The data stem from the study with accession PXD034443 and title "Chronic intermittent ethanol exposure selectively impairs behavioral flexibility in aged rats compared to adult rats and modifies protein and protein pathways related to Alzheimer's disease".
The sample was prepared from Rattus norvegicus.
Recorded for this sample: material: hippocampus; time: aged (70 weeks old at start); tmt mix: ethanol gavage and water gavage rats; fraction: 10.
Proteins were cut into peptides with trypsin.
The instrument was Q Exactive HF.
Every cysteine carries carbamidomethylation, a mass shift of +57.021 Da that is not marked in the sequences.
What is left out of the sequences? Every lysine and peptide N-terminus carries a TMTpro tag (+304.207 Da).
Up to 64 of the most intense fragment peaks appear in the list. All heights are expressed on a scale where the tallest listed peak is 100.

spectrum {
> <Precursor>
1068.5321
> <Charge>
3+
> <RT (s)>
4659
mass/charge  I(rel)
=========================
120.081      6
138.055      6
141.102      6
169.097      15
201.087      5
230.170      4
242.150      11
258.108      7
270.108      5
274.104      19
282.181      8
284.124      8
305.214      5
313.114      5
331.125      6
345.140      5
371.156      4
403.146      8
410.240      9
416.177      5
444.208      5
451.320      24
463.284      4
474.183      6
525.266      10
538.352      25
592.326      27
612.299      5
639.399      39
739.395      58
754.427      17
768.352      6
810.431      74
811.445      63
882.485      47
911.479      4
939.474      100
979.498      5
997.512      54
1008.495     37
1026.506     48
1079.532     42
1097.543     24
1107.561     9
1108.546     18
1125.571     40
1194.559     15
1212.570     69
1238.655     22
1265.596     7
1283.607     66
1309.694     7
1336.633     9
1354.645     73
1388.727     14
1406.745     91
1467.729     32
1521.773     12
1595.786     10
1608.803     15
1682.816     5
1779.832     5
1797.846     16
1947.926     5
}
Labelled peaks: 451.32 y(1), 538.35 y(2), 639.40 y(3), 754.43 y(4), 811.45 y(5), 882.49 y(6), 997.51 y(7), 1125.57 y(8), 1238.66 y(9), 1309.69 y(10), 1406.75 y(11), 1521.77 y(12), 1608.80 y(13), 463.28 b(2), 592.33 b(3), 739.40 b(4), 810.43 b(5), 939.47 b(6), 1026.51 b(7), 1097.54 b(8), 1212.57 b(9), 1283.61 b(10), 1354.65 b(11), 1467.73 b(12), 1595.79 b(13), 1682.82 b(14), 1797.85 b(15), 979.50 y(7)-H2O, 1107.56 y(8)-H2O, 1108.55 y(8)-NH3, 1388.73 y(11)-H2O, 1008.50 b(7)-H2O, 1079.53 b(8)-H2O, 1194.56 b(9)-H2O, 1265.60 b(10)-H2O, 1336.63 b(11)-H2O, 1779.83 b(15)-H2O, 1947.93 b(17)-H2O, 911.48 a(6), 141.10 int. PA-CO, 169.10 int. PA, 201.09 int. AE, 242.15 int. LQ, 258.11 int. ADA, 274.10 int. SAD, 282.18 int. PAL, 284.12 int. DPA, 313.11 int. QSD-H2O, 331.13 int. QSD, 345.14 int. SADA, 371.16 int. SDPA, 403.15 int. ESAD, 410.24 int. PALQ, 444.21 int. LQSD, 525.27 int. PALQD, 120.08 Imm-F, 305.21 cleaved tag
Proposed peptides:
1. GTEFAESADAALQSDPALQDAGDTSK (99%)
Chemical formula: C123[13C]14H217N31[15N]4O52; Error: -0.6 ppm; Matched intensity: 97%; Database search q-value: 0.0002; Taxon: Rattus norvegicus; Order not shown by the fragments: G1-T2